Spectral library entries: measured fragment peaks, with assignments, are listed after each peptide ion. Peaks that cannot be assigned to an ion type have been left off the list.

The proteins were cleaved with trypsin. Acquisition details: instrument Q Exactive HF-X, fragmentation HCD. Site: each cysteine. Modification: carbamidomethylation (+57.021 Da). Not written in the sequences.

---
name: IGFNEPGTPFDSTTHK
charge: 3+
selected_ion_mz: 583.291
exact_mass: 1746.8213
peaks:
  110.073: 24  # imm. H
  120.083: 100  # imm. F
  129.104: 25  # y1-H2O
  131.083: 22  # internal GT-CO
  147.115: 26  # y1
  155.084: 16  # internal PG
  159.079: 22  # internal GT
  171.115: 23  # b2
  244.096: 30  # internal NE
  256.132: 25  # internal PGT
  262.121: 19  # internal FN
  284.177: 17  # y2
  319.147: 13  # internal GFN
  360.161: 14  # internal PFD
  448.189: 18  # internal GFNE
  466.733: 66  # y8++
  508.252: 19  # y9-H2O++
  561.273: 14  # b5
  573.308: 31  # y5
  585.293: 16  # y11-H2O++
  594.296: 33  # y11++
  688.336: 44  # y6
  715.350: 14  # b7
  816.396: 15  # b8
  835.407: 36  # y7
  932.459: 74  # y8
  1187.579: 24  # y11
Posterior probability: 99%

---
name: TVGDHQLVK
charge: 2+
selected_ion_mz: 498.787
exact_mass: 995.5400
peaks:
  101.073: 9  # imm. Q
  110.073: 13  # imm. H
  129.104: 25  # y1-H2O
  130.088: 12  # y1-NH3
  147.115: 19  # y1
  173.131: 100  # a2
  201.126: 19  # b2
  246.184: 5  # y2
  398.725: 15  # y7++
  438.180: 9  # internal GDHQ
  448.258: 11  # y8++
  624.395: 9  # y5
  751.382: 7  # b7
  796.436: 54  # y7
Posterior probability: 99%